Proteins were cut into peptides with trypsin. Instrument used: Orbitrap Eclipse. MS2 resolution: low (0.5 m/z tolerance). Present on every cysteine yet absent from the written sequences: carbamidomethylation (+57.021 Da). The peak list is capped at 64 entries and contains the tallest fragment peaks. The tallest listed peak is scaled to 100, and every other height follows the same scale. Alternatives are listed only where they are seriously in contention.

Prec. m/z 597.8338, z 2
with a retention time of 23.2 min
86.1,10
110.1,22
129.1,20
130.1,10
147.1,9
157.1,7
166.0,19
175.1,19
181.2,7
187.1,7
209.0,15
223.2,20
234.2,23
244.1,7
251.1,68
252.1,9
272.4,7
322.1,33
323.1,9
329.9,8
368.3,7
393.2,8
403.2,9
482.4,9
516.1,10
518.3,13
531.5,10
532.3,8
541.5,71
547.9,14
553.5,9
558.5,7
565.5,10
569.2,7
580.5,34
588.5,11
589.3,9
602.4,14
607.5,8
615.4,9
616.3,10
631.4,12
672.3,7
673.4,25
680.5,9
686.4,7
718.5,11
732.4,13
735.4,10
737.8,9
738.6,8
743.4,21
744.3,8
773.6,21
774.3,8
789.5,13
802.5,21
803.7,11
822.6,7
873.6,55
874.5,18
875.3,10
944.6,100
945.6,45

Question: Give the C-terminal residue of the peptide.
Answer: Arginine (R)

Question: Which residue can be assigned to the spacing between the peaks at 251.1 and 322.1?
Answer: The spacing comes out at 71.0. That corresponds to alanine (A), residue mass 71.0.

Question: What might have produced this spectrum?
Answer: LHAAEAALAATR
Match probability: 99%

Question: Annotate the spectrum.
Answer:
imm(H)	110.1
y1-H2O	157.1
y1	175.1
a2	223.2
b2	251.1
b3	322.1
b4	393.2
y5	531.5
y11^2	541.5
y6	602.4
y7	673.4
y8	802.5
y8 iso1	803.7
y9	873.6
y9 iso1	874.5
y10	944.6
y10 iso1	945.6

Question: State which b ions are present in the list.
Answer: b2, b3 and b4.